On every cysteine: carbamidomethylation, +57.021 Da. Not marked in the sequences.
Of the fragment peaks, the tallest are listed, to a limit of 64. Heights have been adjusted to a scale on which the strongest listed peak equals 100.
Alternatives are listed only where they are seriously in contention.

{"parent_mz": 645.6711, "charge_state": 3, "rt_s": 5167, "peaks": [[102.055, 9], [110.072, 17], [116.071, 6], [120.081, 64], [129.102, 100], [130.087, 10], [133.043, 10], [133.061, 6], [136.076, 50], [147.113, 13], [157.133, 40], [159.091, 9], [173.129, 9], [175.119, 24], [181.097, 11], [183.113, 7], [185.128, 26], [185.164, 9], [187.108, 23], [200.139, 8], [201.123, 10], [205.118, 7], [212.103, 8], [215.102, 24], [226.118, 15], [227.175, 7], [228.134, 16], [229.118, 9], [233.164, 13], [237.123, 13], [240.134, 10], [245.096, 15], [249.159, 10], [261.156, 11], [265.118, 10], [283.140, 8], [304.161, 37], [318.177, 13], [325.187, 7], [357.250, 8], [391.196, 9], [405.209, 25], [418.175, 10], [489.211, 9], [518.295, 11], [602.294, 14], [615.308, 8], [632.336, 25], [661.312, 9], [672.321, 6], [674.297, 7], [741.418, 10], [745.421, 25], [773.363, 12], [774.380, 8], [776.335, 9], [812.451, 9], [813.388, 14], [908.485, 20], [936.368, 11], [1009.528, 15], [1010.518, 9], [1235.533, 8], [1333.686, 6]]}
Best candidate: LAEKCPNLTYLNLSGNK (99%)
Precursor error: -0.9 ppm; Explained intensity: 48%; Bond coverage: 12 of 16; From protein: Acidic leucine-rich nuclear phosphoprotein 32 family member E (ANP32E, Q9BTT0); Organism: Homo sapiens; Neutral mass: 1933.991 Da
Assigned peaks: 102.055 [imm. E] | 129.102 [y1-H2O] | 130.087 [y1-NH3] | 133.043 [imm. C(cam)] | 136.076 [imm. Y] | 147.113 [y1] | 157.133 [a2] | 185.128 [b2] | 261.156 [y2] | 318.177 [y3] | 325.187 [int PNL] | 391.196 [int YLN] | 405.209 [y4] | 418.175 [int EKC] | 489.211 [int AEKC] | 518.295 [y5] | 602.294 [b5] | 615.308 [y6-NH3] | 632.336 [y6] | 745.421 [y7] | 813.388 [b7] | 908.485 [y8] | 1009.528 [y9]

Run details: Sample source (organism): Homo sapiens. Conditions of this sample: material: peripheral blood mononuclear cells; treatment: inflammatory stimulation plus dexamethasone; extract: cytoplasmic proteins. Fragment ions were generated by HCD.